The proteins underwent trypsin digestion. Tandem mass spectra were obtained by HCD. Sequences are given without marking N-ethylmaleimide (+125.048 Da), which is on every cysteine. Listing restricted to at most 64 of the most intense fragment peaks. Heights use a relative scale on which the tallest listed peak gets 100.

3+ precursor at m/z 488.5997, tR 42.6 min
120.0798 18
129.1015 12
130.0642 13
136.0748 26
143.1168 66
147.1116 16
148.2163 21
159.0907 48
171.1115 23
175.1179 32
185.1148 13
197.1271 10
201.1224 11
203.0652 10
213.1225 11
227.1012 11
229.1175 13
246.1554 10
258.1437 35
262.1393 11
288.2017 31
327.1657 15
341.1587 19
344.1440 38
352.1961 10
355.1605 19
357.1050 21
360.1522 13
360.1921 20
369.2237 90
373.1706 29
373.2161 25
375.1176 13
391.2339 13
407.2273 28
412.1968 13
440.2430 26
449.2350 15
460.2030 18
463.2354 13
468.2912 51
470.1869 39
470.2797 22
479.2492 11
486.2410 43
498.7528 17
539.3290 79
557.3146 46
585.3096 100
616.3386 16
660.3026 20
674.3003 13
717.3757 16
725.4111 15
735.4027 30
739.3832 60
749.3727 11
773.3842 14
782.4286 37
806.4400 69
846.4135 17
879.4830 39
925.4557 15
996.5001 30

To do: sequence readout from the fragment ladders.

Taking the precursor at m/z 488.5997 with its charge of 3+, we get a neutral mass of 1462.777 Da.

y series read C-terminus first; origin at water plus a proton (19.018):
y1 175.1179: +156.1001 = R
y3 369.2237: +194.1058 = a mass that would fit P + P
y4 468.2912: +99.0675 = V
y5 539.3290: +71.0378 = A
y6 725.4111: +186.0821 = W
y7 782.4286: +57.0175 = G
y8 879.4830: +97.0544 = P
From the last y ion to the whole peptide (MH+): 584.30 = an open gap

Stepping through the b ions from the N-terminus, beginning from a proton (1.007):
b? 486.2410: +485.2337 = an open gap
b? 585.3096: +99.0686 = V
b? 739.3832: +154.0736 = tentatively G + P, order unknown
b? 925.4557: +186.0725 = W
b? 996.5001: +71.0444 = A

That gives (485.2337 Da)VPGWAV(194.1058 Da)R; these steps do not settle the rest.

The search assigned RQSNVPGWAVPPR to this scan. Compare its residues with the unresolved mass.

485.2337: RQSN, 485.235 by calculation
194.1058: PP, 194.106 by calculation
The peptide's calculated mass is 1462.779 Da.

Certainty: confident, 99%
Interpreted peaks: 143.1168 is int. AV-CO | 159.0907 is immonium W | 171.1115 is int. AV | 175.1179 is y1 | 185.1148 is y3++ | 197.1271 is int. VP | 341.1587 is int. PGW | 352.1961 is y3-NH3 | 369.2237 is y3 | 412.1968 is int. PGWA | 440.2430 is y8++ | 463.2354 is b8++ | 468.2912 is y4 | 486.2410 is b4 | 498.7528 is b9++ | 539.3290 is y5 | 557.3146 is a5 | 585.3096 is b5 | 725.4111 is y6 | 739.3832 is b7 | 782.4286 is y7 | 879.4830 is y8 | 925.4557 is b8 | 996.5001 is b9